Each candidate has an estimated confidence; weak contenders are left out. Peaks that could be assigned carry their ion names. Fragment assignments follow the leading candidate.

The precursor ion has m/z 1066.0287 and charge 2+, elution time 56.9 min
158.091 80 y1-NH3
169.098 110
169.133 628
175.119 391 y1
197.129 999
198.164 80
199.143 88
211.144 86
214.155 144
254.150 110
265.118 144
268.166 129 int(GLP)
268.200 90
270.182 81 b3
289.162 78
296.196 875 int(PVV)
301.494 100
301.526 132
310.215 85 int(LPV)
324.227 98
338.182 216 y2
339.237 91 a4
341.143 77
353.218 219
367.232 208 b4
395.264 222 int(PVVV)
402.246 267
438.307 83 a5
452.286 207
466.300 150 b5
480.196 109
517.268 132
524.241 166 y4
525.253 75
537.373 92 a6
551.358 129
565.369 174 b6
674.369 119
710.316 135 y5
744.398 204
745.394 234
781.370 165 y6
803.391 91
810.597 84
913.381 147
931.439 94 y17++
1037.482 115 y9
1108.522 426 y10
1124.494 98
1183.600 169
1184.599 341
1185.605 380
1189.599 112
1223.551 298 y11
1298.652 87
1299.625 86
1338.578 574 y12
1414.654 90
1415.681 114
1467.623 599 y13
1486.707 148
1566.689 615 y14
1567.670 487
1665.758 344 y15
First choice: VGLPVVVEN[Deamidated]DANAAAWGEYR, almost certain
Modified residues: deamidation on N9 | Formula: C95H143N25O31 | Mass error: +2.2 ppm | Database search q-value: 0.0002 | Observed mass: 2130.043 Da

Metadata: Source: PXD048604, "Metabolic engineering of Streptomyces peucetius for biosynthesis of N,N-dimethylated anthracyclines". This sample is of Streptomyces peucetius subsp. caesius origin. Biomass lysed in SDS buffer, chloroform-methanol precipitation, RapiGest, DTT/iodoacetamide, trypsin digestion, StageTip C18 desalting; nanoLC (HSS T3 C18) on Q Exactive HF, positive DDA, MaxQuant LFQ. Cleavage enzyme: trypsin. MS2 spectra: HCD, acquired on Q Exactive HF.